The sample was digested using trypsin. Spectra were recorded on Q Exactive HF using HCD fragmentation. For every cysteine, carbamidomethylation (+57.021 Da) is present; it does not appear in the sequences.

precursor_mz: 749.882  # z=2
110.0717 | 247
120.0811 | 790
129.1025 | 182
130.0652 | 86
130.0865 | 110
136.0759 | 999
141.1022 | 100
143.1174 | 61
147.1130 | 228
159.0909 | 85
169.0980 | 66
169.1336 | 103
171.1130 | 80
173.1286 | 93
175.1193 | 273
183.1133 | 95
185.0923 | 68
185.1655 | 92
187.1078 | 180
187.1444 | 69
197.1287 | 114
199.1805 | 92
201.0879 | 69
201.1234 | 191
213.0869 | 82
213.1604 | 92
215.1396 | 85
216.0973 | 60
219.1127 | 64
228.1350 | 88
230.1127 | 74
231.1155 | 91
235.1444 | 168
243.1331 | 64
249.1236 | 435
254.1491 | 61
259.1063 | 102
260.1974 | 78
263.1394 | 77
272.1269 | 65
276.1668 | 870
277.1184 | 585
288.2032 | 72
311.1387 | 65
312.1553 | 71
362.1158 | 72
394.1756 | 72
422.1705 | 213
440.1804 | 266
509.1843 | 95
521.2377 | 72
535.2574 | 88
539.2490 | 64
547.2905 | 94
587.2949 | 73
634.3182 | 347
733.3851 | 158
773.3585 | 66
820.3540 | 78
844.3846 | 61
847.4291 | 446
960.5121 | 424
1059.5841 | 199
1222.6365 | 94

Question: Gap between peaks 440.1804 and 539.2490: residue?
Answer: It works out to 99.0686, which fits valine (V) (residue mass 99.0684).

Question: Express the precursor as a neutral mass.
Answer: (m/z − 1.00728) × 2 = 1497.749 Da.

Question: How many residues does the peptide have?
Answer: Peptide length = 13 residues.

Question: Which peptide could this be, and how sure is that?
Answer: EFYVLNVSGVDTR
Probability: 99%

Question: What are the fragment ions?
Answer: 120.08 -> imm(F) | 136.08 -> imm(Y) | 169.10 -> int(VS-18) | 175.12 -> y1 | 185.17 -> int(VL-28) | 187.11 -> int(VS) | 213.16 -> int(VL) | 228.14 -> int(LN) | 235.14 -> int(YV-28) | 249.12 -> a2 | 259.11 -> b2-18 | 263.14 -> int(YV) | 272.13 -> int(GVD) | 276.17 -> y2 | 277.12 -> b2 | 311.14 -> int(FY) | 422.17 -> b3-18 | 440.18 -> b3 | 521.24 -> b4-18 | 539.25 -> b4 | 547.29 -> y5 | 634.32 -> y6 | 733.39 -> y7 | 847.43 -> y8 | 960.51 -> y9 | 1059.58 -> y10 | 1222.64 -> y11

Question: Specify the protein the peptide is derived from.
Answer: Intron-binding protein aquarius (emb-4, Q9U1Q7, Caenorhabditis elegans), residues 354 to 366.

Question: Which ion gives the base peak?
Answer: It is imm(Y) at m/z 136.0759: the immonium ion of tyrosine.